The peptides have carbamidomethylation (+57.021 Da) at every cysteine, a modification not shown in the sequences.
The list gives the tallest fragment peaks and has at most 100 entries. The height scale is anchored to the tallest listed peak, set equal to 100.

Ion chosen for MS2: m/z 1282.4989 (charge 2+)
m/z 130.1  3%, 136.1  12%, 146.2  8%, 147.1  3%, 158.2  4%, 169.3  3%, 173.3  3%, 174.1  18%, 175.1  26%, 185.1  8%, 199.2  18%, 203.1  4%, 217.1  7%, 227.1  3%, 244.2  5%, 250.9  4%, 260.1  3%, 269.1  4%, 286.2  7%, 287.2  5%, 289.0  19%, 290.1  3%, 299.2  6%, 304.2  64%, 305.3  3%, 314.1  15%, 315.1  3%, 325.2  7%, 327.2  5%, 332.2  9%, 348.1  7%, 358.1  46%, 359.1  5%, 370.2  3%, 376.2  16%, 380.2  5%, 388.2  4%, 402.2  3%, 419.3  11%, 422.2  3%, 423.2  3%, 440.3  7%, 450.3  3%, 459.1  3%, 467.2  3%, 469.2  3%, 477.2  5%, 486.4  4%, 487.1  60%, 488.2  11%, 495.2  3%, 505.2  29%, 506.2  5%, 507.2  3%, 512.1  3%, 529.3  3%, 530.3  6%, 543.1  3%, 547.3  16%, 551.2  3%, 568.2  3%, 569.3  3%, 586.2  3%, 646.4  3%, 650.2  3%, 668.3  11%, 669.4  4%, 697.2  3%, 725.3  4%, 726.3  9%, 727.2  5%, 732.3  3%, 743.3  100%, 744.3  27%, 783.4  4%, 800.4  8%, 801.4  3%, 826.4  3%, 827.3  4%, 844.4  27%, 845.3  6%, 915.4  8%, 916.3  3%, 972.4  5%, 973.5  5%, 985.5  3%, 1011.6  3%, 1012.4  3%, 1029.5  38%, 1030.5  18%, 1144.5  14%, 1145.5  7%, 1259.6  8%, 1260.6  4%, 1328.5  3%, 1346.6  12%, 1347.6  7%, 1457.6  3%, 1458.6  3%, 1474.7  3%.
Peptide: (ac)-MDSEYYSGDQSDDGGATPVQDER [confident]
Monoisotopic mass: 2562.9929 Da
Cleavages seen: 19 of 22
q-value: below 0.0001
Annotation: [(136.1, "immonium Y"), (158.2, "y1-17"), (174.1, "b1"), (175.1, "y1"), (286.2, "y2-18"), (289.0, "b2"), (304.2, "y2"), (348.1, "a3"), (358.1, "b3-18"), (359.1, "b3-18 iso1"), (376.2, "b3"), (402.2, "y3-17"), (419.3, "y3"), (477.2, "a4"), (487.1, "b4-18"), (488.2, "b4-18 iso1"), (505.2, "b4"), (506.2, "b4 iso1"), (529.3, "y4-18"), (530.3, "y4-17"), (547.3, "y4"), (646.4, "y5"), (650.2, "b5-18"), (668.3, "b5"), (669.4, "b5 iso1"), (725.3, "y6-18"), (726.3, "y6-17"), (727.2, "y6-17 iso1"), (743.3, "y6"), (744.3, "y6 iso1"), (826.4, "y7-18"), (844.4, "y7"), (845.3, "y7 iso1"), (915.4, "y8"), (916.3, "y8 iso1"), (972.4, "y9"), (1011.6, "y10-18"), (1029.5, "y10"), (1030.5, "y10 iso1"), (1144.5, "y11"), (1145.5, "y11 iso1"), (1259.6, "y12"), (1260.6, "y12 iso1"), (1328.5, "y13-18"), (1346.6, "y13"), (1347.6, "y13 iso1"), (1457.6, "y14-17"), (1458.6, "y14-17 iso1"), (1474.7, "y14")]

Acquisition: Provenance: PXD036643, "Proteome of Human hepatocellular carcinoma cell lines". Species of origin: Homo sapiens. Sample details: run type: fraction series; strain: HCCLM3; material: cultured cells; health: hepatocellular carcinoma; medium: DMEM with 10% fetal bovine serum; extract: whole-cell lysate tryptic peptides, high-pH reversed-phase fractionated; fraction: 1. Proteins were cut into peptides with trypsin. Data were collected with HCD fragmentation on Q Exactive HF. The fragment scans are low resolution (about ±0.5 m/z).